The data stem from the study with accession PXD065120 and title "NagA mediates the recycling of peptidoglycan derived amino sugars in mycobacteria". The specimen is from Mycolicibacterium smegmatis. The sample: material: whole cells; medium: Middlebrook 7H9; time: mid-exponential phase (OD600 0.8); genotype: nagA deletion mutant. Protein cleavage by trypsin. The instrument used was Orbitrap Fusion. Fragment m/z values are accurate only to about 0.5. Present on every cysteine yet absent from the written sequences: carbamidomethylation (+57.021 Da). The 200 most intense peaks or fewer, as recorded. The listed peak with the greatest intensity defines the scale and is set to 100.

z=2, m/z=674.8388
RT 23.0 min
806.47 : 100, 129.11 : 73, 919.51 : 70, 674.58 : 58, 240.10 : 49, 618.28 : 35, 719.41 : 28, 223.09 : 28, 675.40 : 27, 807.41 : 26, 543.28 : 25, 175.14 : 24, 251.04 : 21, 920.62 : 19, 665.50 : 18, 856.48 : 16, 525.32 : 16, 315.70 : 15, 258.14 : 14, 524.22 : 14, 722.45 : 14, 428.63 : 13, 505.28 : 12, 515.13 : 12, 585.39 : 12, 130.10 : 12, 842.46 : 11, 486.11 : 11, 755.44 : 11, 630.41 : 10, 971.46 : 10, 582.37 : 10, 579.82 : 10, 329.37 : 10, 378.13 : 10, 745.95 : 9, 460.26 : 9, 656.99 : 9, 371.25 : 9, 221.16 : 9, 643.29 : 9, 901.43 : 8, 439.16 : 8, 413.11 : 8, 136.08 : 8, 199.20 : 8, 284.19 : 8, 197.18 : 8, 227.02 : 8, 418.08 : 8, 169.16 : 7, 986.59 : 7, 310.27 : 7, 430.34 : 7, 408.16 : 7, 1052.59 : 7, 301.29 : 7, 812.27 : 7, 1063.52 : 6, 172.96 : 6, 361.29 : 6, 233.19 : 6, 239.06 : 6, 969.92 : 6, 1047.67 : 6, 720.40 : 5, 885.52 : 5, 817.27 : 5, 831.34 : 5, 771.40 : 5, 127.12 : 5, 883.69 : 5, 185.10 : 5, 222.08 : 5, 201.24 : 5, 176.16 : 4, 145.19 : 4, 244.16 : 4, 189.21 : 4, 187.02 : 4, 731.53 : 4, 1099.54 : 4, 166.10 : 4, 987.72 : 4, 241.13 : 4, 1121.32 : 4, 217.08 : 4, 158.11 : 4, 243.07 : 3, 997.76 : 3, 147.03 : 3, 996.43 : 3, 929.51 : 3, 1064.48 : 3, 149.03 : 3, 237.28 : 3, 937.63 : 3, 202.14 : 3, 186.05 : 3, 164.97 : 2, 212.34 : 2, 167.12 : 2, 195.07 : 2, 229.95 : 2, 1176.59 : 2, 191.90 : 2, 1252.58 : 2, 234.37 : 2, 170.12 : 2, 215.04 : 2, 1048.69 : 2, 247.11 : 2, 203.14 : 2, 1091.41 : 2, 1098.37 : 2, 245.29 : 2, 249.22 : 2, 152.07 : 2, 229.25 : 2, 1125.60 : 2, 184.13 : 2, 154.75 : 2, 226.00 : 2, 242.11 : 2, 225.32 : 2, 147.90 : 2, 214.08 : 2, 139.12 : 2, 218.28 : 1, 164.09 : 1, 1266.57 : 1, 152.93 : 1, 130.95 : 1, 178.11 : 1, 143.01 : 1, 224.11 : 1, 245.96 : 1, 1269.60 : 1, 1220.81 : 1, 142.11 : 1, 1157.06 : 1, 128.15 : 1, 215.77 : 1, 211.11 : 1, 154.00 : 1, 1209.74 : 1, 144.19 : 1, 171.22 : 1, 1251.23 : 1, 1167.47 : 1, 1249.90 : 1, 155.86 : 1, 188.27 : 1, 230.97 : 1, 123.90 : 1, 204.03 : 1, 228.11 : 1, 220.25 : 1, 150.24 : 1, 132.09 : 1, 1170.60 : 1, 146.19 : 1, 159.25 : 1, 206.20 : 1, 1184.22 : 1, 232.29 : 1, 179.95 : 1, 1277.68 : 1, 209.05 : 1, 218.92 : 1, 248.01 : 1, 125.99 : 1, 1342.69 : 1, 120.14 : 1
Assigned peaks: 158.11 y1-NH3+, 175.14 y1+, 284.19 b3-H2O+, 315.70 b6++, 361.29 y3+, 413.11 b4-NH3+, 430.34 b4+, 460.26 y4+, 524.22 y10++, 525.32 b5-H2O+, 543.28 b5+, 618.28 y6+, 630.41 b6+, 719.41 y7+, 720.40 y7+ M+1, 806.47 y8+, 807.41 y8+ M+1, 901.43 y9-H2O+, 919.51 y9+, 920.62 y9+ M+1, 971.46 b10-NH3+, 1047.67 y10+, 1048.69 y10+ M+1, 1176.59 y11+
Peptide: GDEKLSTSAVGER
Confidence: 99%
Alternative assignments: none in contention
PTMs: none; Chemical formula: C54H93N17O23; Cleavages seen: 9 of 12; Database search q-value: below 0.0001; Organism: Mycolicibacterium smegmatis